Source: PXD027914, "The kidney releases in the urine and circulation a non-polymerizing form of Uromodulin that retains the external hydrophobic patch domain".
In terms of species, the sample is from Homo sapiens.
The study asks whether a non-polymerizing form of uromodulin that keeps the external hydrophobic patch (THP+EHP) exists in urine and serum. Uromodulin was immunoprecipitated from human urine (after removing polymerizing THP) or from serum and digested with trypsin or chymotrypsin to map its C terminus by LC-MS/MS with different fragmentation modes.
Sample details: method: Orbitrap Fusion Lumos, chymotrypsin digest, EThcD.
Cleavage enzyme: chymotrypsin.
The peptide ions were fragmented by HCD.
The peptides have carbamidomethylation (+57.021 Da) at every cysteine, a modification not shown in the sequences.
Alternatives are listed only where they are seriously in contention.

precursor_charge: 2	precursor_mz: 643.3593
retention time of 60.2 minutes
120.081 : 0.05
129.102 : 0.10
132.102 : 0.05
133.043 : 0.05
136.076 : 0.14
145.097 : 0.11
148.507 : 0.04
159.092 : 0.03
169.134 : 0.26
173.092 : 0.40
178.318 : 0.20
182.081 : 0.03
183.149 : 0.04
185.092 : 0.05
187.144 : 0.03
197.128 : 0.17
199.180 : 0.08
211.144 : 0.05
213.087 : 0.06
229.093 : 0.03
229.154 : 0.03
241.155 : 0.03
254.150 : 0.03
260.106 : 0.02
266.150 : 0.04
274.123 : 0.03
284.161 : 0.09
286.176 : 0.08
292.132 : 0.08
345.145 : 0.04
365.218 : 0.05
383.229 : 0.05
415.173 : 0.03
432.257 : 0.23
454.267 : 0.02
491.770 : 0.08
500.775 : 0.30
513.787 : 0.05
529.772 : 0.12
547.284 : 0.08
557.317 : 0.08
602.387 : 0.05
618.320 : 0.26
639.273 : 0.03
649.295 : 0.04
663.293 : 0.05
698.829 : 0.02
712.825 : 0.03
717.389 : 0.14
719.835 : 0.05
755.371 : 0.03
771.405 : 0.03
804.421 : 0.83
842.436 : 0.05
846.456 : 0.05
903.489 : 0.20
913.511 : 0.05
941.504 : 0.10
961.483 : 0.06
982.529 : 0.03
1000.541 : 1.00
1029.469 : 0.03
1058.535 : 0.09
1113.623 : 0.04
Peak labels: 145.097: a2+ | 169.134: int(PV-CO) | 173.092: b2+ | 183.149: int(LP-CO) | 197.128: int(PV) | 211.144: int(LP) | 266.150: int(PVS-H2O) | 284.161: int(PVS) | 286.176: b3+ | 365.218: b4-H2O+ | 383.229: b4+ | 432.257: y4+ | 454.267: int(PVSVA) | 491.770: y10-H2O++ | 500.775: y10++ | 547.284: y5+ | 557.317: y11++ | 618.320: y6+ | 717.389: y7+ | 804.421: y8+ | 903.489: y9+ | 982.529: y10-H2O+ | 1000.541: y10+ | 1113.623: y11+
ID: TALPVSVADGRIS
Assignment confidence: 99%
Molecular formula: C55H96N16O19
Theoretical neutral mass: 1284.7038 Da
Precursor mass error: +0.2 ppm
Bond coverage: 8 of 12
Taxon: Homo sapiens
Measured neutral mass: 1284.704 Da
Termini: one end was not made by the enzyme
Residues the ladder does not order: T1-A2, G10-S13